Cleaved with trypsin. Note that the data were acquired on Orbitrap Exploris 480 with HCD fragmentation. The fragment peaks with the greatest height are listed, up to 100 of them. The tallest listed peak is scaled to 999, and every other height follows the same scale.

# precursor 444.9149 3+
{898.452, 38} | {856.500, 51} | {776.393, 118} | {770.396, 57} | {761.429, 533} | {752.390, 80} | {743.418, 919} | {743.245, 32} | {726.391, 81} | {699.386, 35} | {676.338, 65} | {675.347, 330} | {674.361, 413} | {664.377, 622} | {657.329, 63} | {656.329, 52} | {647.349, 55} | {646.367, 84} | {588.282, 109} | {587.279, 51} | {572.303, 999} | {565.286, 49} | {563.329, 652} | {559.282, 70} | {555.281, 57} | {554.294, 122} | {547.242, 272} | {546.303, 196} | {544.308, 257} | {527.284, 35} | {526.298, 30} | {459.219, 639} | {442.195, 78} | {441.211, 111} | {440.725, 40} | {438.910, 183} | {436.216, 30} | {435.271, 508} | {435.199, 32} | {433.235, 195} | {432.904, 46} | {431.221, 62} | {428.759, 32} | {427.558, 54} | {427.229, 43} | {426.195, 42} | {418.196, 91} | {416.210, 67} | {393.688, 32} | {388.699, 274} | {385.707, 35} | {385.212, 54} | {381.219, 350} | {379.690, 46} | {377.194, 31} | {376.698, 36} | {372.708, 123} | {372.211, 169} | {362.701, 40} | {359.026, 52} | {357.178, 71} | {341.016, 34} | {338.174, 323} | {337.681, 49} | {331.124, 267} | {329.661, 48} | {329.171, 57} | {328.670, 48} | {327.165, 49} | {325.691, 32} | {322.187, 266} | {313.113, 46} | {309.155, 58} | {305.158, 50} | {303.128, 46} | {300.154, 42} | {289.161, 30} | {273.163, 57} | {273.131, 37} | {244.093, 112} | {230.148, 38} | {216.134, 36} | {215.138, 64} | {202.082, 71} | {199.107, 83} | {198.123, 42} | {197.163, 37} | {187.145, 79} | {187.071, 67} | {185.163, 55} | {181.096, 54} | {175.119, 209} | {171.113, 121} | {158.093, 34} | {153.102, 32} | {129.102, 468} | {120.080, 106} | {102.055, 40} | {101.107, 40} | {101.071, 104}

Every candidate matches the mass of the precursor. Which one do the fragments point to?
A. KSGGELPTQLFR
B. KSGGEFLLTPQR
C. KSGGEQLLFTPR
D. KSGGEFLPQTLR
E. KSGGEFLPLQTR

Result: A, KSGGELPTQLFR. A count of matched b and y ions gives 12 for A, 3 for B, 4 for C, 3 for D and 3 for E.

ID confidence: very high, 99%
Explained peaks: 101.071 immonium Q, 101.107 a1, 102.055 immonium E, 120.080 immonium F, 158.093 y1-NH3, 175.119 y1, 187.071 internal GE, 198.123 b2-H2O, 199.107 b2-NH3, 202.082 internal SGG, 216.134 b2, 244.093 internal GGE, 300.154 internal GEL, 305.158 y2-NH3, 309.155 internal PTQ-H2O, 322.187 y2, 327.165 internal PTQ, 331.124 internal SGGE, 357.178 internal GGEL, 372.211 y6-H2O++, 372.708 y6-NH3++, 376.698 b8-H2O++, 377.194 b8-NH3++, 381.219 y6++, 385.707 b8++, 428.759 y7-H2O++, 431.221 a5, 435.271 y3, 438.910 precursor-H2O+++, 440.725 b9-H2O++, 441.211 b5-H2O, 442.195 b5-NH3, 459.219 b5, 544.308 a6, 546.303 y4-NH3, 554.294 b6-H2O, 555.281 b6-NH3, 563.329 y4, 572.303 b6, 646.367 y5-H2O, 647.349 y5-NH3, 664.377 y5, 743.418 y6-H2O, 752.390 b8-H2O, 761.429 y6, 770.396 b8, 856.500 y7-H2O